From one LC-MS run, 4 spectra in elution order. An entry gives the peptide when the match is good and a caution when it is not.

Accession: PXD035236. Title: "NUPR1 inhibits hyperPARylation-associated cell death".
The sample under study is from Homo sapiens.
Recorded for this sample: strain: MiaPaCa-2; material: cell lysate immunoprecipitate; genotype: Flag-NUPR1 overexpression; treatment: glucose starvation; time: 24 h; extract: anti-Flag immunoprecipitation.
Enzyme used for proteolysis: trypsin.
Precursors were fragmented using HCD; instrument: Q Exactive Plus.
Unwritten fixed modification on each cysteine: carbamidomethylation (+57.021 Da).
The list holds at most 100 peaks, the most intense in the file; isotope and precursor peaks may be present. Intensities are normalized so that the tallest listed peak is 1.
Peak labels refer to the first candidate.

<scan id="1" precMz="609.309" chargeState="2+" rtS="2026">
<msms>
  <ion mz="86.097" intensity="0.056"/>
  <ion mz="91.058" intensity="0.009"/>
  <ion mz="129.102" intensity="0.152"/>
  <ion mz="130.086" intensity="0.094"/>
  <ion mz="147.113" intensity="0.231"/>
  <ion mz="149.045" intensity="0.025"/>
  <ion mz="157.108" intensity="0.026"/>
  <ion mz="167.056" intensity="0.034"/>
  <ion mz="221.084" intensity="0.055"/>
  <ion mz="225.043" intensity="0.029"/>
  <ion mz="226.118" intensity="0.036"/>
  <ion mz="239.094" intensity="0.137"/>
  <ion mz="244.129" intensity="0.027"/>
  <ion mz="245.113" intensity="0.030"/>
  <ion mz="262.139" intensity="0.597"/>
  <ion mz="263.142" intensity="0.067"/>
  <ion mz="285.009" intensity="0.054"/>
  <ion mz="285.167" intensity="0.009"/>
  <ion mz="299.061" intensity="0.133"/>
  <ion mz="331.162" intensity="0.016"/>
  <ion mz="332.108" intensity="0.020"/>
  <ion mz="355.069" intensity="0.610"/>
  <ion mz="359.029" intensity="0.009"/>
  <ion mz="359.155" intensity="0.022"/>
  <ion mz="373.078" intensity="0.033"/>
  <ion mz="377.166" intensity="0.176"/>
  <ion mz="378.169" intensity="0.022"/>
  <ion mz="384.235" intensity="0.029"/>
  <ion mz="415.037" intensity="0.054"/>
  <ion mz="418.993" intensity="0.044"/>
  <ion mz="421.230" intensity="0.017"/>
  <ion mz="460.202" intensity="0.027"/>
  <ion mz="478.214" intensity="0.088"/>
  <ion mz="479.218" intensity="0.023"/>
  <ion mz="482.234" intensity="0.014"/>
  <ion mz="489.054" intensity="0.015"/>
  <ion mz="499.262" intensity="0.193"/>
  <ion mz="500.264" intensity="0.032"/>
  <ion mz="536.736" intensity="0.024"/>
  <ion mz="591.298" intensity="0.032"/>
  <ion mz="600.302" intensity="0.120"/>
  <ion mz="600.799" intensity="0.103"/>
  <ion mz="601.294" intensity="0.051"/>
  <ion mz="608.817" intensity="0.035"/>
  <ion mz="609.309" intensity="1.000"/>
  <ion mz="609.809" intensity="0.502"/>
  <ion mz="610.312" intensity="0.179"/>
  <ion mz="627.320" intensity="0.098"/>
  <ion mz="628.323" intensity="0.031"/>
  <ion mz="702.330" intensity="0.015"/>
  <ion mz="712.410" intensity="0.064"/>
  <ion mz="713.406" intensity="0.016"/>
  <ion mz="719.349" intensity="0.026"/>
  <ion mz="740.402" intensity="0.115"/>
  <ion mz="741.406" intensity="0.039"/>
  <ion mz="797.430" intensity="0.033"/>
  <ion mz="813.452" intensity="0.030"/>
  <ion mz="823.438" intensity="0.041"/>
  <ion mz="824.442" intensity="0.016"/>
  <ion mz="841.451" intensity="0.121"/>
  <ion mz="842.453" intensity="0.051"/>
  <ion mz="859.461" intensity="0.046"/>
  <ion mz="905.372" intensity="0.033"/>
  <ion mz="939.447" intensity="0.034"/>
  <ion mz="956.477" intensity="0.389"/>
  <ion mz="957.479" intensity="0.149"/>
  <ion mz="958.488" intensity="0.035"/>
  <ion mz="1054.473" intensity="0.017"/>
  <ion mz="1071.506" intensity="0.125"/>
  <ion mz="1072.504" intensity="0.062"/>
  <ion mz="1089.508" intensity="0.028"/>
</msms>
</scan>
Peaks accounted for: y1-18 129.102, y1-17 130.086, y1 147.113, y2-18 244.129, y2-17 245.113, y2 262.139, y2 isotope 263.142, y3-18 359.155, y3 377.166, y3 isotope 378.169, b8^2+ 421.230, int(SKED) 460.202, precursor-18^2+ 600.302, precursor-18^2+ isotope 600.799, precursor^2+ 609.309, precursor^2+ isotope 609.809, precursor^2+ 2nd isotope 610.312, b7 712.410, a8 813.452, b8-18 823.438, b8-18 isotope 824.442, b8 841.451, b8 isotope 842.453, b9-17 939.447, b9 956.477, b9 isotope 957.479, b9 2nd isotope 958.488, b10-17 1054.473, b10 1071.506, b10 isotope 1072.504
Suggested sequence: GSRVPSKEDDK
Confidence in the match: fairly confident, 90%
Mods: none
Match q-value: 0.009
Order taken from the database: G1-K7

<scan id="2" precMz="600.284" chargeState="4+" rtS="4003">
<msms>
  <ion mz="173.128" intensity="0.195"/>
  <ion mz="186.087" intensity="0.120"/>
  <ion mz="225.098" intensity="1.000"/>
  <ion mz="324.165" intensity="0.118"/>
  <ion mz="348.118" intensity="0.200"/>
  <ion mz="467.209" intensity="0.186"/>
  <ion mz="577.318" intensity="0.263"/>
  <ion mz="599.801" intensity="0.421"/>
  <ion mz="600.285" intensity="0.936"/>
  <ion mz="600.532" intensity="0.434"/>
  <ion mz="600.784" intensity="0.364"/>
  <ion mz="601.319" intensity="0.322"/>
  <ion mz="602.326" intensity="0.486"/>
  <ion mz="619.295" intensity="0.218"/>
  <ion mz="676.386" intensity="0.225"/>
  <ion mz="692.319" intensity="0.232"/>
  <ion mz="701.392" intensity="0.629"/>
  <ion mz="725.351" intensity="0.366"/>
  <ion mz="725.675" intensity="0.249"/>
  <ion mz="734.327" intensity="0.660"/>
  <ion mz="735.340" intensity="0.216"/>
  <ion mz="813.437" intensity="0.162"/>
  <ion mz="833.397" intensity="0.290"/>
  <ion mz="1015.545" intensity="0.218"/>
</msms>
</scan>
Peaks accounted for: b2 225.098, b3 324.165, b9^2+ 467.209, y5 577.318, precursor^4+ 600.285, precursor^4+ isotope 600.532, precursor^4+ 2nd isotope 600.784, y10^2+ 619.295, y6 676.386, y18^3+ 692.319, y7 813.437
Suggested sequence: SHVETAGHNIDTCYHVSITEK
Confidence in the match: fairly confident, 90%
Mods: only the fixed ones
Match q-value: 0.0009
Order taken from the database: S1-H2, E4-N9, I10-D11, T12-Y14, S17-K21

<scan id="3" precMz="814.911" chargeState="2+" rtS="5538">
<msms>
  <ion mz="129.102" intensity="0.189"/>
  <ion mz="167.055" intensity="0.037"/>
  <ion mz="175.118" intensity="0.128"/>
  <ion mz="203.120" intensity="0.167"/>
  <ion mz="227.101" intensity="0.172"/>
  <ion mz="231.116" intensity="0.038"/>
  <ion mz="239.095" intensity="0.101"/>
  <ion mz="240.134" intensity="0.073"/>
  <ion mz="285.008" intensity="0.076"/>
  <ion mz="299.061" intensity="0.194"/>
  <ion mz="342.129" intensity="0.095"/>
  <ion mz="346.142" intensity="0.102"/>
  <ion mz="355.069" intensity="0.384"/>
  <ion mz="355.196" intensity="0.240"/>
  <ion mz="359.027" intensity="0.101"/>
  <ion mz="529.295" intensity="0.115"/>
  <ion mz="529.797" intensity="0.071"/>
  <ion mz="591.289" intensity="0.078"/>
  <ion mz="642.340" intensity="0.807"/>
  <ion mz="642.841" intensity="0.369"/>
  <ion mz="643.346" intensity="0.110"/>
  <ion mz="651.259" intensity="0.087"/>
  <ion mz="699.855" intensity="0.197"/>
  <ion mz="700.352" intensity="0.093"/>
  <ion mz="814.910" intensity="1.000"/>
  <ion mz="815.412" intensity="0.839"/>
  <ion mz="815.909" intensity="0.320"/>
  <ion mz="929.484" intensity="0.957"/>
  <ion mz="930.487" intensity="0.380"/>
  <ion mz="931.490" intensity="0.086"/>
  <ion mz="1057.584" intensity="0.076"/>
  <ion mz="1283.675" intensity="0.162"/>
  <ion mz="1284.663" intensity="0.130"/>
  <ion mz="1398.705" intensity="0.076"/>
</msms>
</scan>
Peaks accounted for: y1 175.118, a2 203.120, int(PE) 227.101, b2 231.116, int(DPE) 342.129, b3 346.142, int(PEK) 355.196, y9^2+ 529.295, y9^2+ isotope 529.797, y5 591.289, y11^2+ 642.340, y11^2+ isotope 642.841, y11^2+ 2nd isotope 643.346, y12^2+ 699.855, y12^2+ isotope 700.352, precursor^2+ 814.910, precursor^2+ isotope 815.412, precursor^2+ 2nd isotope 815.909, y8 929.484, y8 isotope 930.487, y8 2nd isotope 931.490, y9 1057.584, y11 1283.675, y12 1398.705
Suggested sequence: MVDPEKPQLGMIDR
Confidence in the match: fairly confident, 90%
Mods: none
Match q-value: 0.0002
Order taken from the database: M1-V2, P4-E5, P7-L9, G10-D13

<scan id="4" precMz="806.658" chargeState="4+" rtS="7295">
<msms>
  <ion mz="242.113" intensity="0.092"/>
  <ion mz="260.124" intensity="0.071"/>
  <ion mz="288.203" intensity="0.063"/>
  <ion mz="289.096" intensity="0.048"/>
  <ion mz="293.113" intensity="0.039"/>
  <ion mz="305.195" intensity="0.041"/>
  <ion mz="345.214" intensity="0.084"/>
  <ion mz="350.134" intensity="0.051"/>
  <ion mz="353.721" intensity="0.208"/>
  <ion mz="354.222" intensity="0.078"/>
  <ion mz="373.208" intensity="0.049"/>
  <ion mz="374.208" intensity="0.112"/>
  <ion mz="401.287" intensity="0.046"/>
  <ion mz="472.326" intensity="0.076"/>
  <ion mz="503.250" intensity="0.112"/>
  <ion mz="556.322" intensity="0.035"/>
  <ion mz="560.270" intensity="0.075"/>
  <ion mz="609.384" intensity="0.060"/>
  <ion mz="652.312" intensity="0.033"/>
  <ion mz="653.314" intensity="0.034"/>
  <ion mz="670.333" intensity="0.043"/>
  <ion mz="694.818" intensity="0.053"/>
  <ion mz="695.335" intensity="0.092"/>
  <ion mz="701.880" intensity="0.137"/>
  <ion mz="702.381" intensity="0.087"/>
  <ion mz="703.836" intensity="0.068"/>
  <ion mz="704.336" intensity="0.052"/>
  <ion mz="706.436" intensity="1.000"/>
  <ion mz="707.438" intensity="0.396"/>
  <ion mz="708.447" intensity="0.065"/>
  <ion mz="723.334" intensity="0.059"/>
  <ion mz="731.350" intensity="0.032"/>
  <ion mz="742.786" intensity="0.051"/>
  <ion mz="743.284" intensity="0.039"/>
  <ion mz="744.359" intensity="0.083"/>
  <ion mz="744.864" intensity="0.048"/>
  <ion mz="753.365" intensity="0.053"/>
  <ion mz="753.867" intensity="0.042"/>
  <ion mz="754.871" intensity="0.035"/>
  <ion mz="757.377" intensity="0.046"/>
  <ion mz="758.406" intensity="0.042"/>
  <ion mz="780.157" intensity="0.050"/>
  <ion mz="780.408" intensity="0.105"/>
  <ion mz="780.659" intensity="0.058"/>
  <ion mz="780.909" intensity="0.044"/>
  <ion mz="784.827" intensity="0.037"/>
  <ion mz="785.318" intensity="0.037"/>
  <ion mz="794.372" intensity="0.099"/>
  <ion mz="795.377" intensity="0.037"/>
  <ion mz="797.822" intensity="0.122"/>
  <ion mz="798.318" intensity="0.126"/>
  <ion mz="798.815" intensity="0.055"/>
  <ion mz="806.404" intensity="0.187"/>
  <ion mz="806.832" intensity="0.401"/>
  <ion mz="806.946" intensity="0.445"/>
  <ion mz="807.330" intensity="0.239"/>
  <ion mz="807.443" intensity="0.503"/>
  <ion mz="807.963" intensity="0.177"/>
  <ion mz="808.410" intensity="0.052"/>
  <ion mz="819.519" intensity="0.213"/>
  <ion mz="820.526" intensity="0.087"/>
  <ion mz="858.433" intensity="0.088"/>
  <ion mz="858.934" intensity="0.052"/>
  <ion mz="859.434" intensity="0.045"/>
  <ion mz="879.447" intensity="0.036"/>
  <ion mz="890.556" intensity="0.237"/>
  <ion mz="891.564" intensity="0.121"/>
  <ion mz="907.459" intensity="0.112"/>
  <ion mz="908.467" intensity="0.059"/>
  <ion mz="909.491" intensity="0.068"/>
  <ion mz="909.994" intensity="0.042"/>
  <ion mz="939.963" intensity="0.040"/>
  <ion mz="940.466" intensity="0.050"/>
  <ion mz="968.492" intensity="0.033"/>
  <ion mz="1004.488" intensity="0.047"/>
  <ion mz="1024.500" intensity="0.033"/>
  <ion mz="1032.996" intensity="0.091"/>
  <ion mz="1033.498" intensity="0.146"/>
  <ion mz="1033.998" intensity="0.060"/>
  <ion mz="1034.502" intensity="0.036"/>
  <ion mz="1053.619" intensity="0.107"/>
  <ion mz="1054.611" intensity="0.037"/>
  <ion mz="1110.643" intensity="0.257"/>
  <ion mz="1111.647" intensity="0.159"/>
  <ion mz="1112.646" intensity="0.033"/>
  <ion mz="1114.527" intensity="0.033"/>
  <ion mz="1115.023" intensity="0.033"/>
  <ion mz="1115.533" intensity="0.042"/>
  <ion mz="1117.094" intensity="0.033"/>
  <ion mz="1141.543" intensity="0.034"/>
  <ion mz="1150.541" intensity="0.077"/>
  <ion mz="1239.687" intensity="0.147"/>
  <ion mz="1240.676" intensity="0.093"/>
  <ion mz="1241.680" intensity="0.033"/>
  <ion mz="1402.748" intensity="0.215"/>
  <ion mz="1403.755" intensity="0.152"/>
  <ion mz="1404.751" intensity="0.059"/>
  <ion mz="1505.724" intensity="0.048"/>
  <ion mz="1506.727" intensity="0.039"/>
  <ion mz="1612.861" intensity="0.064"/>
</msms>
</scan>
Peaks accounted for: none
Suggested sequence: no confident match